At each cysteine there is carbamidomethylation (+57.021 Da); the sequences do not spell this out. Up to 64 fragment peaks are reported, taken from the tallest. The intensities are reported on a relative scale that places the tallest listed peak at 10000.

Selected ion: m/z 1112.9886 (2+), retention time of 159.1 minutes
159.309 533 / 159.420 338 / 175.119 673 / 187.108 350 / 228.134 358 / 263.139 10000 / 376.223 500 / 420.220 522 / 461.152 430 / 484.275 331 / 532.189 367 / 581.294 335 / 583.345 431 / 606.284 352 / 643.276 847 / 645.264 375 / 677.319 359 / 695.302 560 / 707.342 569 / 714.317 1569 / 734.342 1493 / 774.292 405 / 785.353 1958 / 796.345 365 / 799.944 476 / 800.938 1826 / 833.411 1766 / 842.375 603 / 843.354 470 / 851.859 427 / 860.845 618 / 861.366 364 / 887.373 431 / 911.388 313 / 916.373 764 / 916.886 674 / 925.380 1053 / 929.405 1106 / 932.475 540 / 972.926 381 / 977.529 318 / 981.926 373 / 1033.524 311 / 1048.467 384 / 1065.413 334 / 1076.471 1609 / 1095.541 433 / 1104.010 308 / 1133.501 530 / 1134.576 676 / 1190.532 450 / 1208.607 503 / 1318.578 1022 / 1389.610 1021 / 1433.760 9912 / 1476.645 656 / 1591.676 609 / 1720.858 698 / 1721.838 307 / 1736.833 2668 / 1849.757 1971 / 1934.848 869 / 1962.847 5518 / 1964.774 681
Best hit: RDNQEAAGSFGGQASDEEIPF (99%)
Modified residues: none; Error: -1.9 ppm; Intensity explained: 52%; Measured neutral mass: 2223.963 Da
Ion assignments: {"y2": 263.139, "y3": 376.223, "int SDEE": 461.152, "b5": 643.276, "b14^2": 695.302, "b6": 714.317, "b7": 785.353, "b16^2": 796.345, "b8": 842.375, "b17-18^2": 851.859, "b9-18": 911.388, "b18-18^2": 916.373, "b18^2": 925.380, "b9": 929.405, "b19-18^2": 972.926, "b19^2": 981.926, "b10": 1076.471, "b11": 1133.501, "b12": 1190.532, "b13": 1318.578, "b14": 1389.610, "b15": 1476.645, "b16": 1591.676, "b18": 1849.757, "a19": 1934.848, "b19": 1962.847}

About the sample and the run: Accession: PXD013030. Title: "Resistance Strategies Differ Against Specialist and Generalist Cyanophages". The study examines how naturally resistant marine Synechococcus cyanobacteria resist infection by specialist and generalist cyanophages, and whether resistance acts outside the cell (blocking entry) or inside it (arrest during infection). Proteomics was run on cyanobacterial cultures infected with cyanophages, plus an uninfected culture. Experimental condition: organism: Synechococcus; treatment: cyanophage infection. Proteins were subjected to digestion with trypsin. Instrument: Q Exactive (fragmentation by HCD).